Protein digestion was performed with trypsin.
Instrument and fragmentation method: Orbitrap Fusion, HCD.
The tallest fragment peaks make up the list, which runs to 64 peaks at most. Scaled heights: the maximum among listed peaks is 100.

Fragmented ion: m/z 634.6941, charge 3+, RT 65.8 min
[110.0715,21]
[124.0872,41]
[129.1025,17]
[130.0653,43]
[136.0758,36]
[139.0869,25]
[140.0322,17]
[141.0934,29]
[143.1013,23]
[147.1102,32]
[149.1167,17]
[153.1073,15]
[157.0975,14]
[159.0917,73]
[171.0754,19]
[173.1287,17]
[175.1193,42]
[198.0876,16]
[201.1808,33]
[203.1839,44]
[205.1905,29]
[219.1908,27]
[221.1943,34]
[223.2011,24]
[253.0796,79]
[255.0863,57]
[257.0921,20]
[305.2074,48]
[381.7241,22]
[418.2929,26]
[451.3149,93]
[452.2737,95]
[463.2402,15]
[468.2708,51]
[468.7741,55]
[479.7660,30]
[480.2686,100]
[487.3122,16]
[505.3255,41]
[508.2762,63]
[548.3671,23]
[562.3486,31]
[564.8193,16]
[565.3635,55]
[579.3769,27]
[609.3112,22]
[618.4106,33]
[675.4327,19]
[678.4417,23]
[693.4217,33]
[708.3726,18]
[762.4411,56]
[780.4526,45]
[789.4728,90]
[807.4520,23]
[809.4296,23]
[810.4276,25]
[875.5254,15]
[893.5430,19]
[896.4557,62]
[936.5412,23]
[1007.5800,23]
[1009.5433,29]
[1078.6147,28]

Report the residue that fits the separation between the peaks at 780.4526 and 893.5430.
The match is leucine or isoleucine (L/I): gap 113.0904, residue mass 113.0841.

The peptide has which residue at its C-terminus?
Residue: arginine (R).

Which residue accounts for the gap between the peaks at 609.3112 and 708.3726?
The separation is 99.0614, consistent with valine (V) at residue mass 99.0684.

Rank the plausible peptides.
(+304.21)-FIQSIISTVEPAHR
Confidence: near certain
Could also be: nothing close

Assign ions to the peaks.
[(110.0715, "imm. H"), (175.1193, "y1"), (452.2737, "b1"), (463.2402, "y4-NH3"), (480.2686, "y4"), (565.3635, "b2"), (609.3112, "y5"), (693.4217, "b3"), (708.3726, "y6"), (762.4411, "b4-H2O"), (780.4526, "b4"), (809.4296, "y7"), (875.5254, "b5-H2O"), (893.5430, "b5"), (896.4557, "y8"), (1009.5433, "y9")]

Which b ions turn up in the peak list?
b1, b2, b3, b4 and b5.

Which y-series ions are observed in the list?
y1, y4, y5, y6, y7, y8 and y9.